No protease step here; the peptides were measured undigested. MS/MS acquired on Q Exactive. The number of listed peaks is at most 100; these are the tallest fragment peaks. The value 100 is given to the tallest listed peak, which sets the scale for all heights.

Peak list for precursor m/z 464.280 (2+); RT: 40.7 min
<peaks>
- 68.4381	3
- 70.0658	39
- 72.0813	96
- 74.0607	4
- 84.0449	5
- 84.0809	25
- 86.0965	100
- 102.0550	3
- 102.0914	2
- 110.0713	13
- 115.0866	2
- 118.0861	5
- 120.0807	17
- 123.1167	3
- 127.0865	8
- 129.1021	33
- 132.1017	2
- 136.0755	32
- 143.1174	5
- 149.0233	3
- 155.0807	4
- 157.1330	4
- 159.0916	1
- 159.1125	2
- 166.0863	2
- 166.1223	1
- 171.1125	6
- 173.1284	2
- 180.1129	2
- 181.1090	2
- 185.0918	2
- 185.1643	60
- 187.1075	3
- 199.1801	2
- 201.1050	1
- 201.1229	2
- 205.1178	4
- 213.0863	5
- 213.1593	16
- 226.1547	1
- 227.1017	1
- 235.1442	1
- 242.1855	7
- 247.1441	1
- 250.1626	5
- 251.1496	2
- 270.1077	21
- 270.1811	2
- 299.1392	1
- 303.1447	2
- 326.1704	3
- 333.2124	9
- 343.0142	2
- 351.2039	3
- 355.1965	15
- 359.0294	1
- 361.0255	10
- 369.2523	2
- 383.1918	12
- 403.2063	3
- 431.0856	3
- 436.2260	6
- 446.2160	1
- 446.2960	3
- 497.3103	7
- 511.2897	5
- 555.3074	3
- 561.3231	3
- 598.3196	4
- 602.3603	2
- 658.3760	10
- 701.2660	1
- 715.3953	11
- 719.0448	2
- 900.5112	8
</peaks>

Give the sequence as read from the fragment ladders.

The 2+ precursor ion, m/z 464.280, has neutral mass 926.545 Da.

From the C-terminus, the y series, with water plus one proton (19.018) as its origin:
y1 118.0861: +99.0683 = V
y2 205.1178: +87.0317 = S
y3 333.2124: +128.0946 = K
y4 446.2960: +113.0836 = L/I
y5 561.3231: +115.0271 = D
y6 658.3760: +97.0529 = P
y7 715.3953: +57.0193 = G
The gap from the last y ion to the whole peptide (MH+) is 212.16, which corresponds to a gap that may be L/I + V (this step gives no order)

b series, read from the N-terminus, starting from a proton (1.007):
b2 213.1593: +212.1520 = a gap that may be L/I + V (this step gives no order)
b3 270.1811: +57.0218 = G

Reading, N- to C-terminus: {212.1520}GPDLKSV (unresolved stretches are given as masses). Read L as L or I.

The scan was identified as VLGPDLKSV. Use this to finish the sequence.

VL weighs 212.152, for the gap of 212.1520.
Its calculated mass is 926.544 Da, and the precursor gives 926.545.

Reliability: almost certain
Explained peaks:
* 70.07 = imm P
* 72.08 = imm V
* 84.08 = imm K-NH3
* 86.10 = imm L/I
* 118.09 = y1
* 127.09 = int(GP-CO)
* 143.12 = int(LG-CO)
* 155.08 = int(GP)
* 171.11 = int(LG)
* 185.09 = int(PD-CO)
* 185.16 = a2
* 187.11 = y2-H2O
* 205.12 = y2
* 213.09 = int(PD)
* 213.16 = b2
* 242.19 = a3
* 270.11 = int(GPD)
* 270.18 = b3
* 326.17 = int(PDL)
* 333.21 = y3
* 383.19 = int(LGPD)
* 446.30 = y4
* 561.32 = y5
* 658.38 = y6
* 715.40 = y7